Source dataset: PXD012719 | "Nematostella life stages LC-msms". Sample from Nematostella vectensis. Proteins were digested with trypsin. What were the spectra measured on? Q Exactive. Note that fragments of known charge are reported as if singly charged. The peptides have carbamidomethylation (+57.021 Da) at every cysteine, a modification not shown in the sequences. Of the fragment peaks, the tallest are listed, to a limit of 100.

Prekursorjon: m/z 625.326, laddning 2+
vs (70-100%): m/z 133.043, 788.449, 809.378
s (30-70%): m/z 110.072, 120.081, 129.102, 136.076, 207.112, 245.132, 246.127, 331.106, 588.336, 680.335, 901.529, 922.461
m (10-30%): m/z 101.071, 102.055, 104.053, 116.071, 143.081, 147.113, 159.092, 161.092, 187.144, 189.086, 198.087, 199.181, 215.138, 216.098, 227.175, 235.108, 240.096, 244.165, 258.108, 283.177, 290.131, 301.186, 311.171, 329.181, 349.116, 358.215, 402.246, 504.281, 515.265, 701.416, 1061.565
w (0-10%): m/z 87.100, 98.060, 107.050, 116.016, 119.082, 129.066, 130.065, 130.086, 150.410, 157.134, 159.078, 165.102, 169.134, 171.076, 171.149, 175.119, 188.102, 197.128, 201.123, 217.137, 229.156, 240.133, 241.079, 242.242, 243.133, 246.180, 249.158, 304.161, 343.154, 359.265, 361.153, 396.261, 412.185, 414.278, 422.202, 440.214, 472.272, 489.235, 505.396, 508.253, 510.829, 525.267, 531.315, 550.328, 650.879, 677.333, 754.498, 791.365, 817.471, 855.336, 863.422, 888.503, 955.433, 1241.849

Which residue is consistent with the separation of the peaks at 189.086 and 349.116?
Here the gap is 160.030, a match for cysteine (C) with carbamidomethylation with its residue mass of 160.031.

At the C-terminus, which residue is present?
Lysine, symbol K.

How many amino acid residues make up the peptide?
12 amino acid residues.

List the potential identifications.
STCLSLGGDLVK
Confidence: 0.99
Other candidates: n/a

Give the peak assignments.
129.10 (y1-H2O); 130.09 (y1-NH3); 133.04 (Imm-C(cam)); 147.11 (y1); 161.09 (a2); 171.08 (b2-H2O); 189.09 (b2); 229.16 (y2-NH3); 246.18 (y2); 331.11 (b3-H2O); 349.12 (b3); 359.27 (y3); 361.15 (int(CLS)); 531.32 (y5); 588.34 (y6); 701.42 (y7); 788.45 (y8); 901.53 (y9); 1061.57 (y10)

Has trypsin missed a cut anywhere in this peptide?
Zero.

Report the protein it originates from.
C-type lectin domain-containing protein (NEMVEDRAFT_v1g138198, A7SYQ8), residues 27 to 38 (other genes whose proteins hold it: 1).

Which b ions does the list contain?
b2 and b3.

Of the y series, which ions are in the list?
y1, y2, y3, y5, y6, y7, y8, y9 and y10.